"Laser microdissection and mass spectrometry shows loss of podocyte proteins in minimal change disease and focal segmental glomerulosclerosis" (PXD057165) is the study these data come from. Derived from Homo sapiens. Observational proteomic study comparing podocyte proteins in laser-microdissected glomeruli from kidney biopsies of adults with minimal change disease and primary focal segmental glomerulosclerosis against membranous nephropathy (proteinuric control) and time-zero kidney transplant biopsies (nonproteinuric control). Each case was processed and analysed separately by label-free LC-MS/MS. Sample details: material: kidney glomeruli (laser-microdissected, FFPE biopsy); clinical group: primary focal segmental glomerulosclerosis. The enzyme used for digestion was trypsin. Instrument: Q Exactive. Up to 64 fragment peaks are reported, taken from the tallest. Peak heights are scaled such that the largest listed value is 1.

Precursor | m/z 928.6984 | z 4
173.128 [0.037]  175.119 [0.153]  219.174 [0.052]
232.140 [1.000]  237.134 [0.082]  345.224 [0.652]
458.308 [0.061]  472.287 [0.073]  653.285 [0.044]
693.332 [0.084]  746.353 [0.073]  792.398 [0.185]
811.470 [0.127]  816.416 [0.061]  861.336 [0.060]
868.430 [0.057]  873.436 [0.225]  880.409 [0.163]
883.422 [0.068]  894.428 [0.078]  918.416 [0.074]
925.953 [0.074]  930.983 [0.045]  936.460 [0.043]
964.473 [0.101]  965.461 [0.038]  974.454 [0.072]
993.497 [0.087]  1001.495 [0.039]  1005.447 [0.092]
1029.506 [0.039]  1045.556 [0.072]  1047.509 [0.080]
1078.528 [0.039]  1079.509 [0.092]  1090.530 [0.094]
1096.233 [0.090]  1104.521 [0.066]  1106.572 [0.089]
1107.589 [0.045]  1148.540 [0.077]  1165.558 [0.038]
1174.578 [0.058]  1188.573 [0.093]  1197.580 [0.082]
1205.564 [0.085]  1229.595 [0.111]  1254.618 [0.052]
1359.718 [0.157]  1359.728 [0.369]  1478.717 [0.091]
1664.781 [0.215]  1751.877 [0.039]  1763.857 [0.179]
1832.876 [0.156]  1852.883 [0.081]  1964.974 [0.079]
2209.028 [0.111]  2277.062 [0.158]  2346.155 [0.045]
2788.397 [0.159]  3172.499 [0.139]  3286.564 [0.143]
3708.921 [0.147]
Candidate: HVGDLGNVTADKDGVADVSIEDSVISLSGDHC(+47.98)IIGR (confidence 85%)
Modifications: trioxidation on C32; Chemical formula: C153H251N45O60S; Theoretical neutral mass: 3710.7694 Da; Mass error: -1.3 ppm; Cleavages seen: 20 of 35; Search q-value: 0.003; Protein: Superoxide dismutase [Cu-Zn] (SOD1, P00441); Location: 81-116; Protein's organism: Homo sapiens; Precursor neutral mass: 3710.764 Da; Residues the ladder does not order: G3-N7, T9-A10, K12-V15, A16-D17, I20-D22, S23-V24, S26-L27, G29-D30, H31-C32
Marked peaks:
173.128 [0.037](none)  175.119 [0.153](y1)  219.174 [0.052](none)
232.140 [1.000](y2)  237.134 [0.082](b2)  345.224 [0.652](y3)
458.308 [0.061](y4)  472.287 [0.073](none)  653.285 [0.044](none)
693.332 [0.084](b7)  746.353 [0.073](y6)  792.398 [0.185](b8)
811.470 [0.127](none)  816.416 [0.061](none)  861.336 [0.060](none)
868.430 [0.057](none)  873.436 [0.225](b18-H2O++)  880.409 [0.163](none)
883.422 [0.068](none)  894.428 [0.078](y35++++)  918.416 [0.074](y8)
925.953 [0.074](b19++)  930.983 [0.045](none)  936.460 [0.043](none)
964.473 [0.101](b10)  965.461 [0.038](none)  974.454 [0.072](none)
993.497 [0.087](none)  1001.495 [0.039](none)  1005.447 [0.092](y9)
1029.506 [0.039](none)  1045.556 [0.072](none)  1047.509 [0.080](none)
1078.528 [0.039](none)  1079.509 [0.092](b11)  1090.530 [0.094](none)
1096.233 [0.090](none)  1104.521 [0.066](b22++)  1106.572 [0.089](none)
1107.589 [0.045](none)  1148.540 [0.077](none)  1165.558 [0.038](none)
1174.578 [0.058](none)  1188.573 [0.093](b24-H2O++)  1197.580 [0.082](b24++)
1205.564 [0.085](y11)  1229.595 [0.111](none)  1254.618 [0.052](none)
1359.718 [0.157](none)  1359.728 [0.369](none)  1478.717 [0.091](b15)
1664.781 [0.215](b17)  1751.877 [0.039](none)  1763.857 [0.179](b18)
1832.876 [0.156](b19-H2O)  1852.883 [0.081](none)  1964.974 [0.079](none)
2209.028 [0.111](none)  2277.062 [0.158](b23-H2O)  2346.155 [0.045](none)
2788.397 [0.159](none)  3172.499 [0.139](y31-H2O)  3286.564 [0.143](y32-NH3)
3708.921 [0.147](none)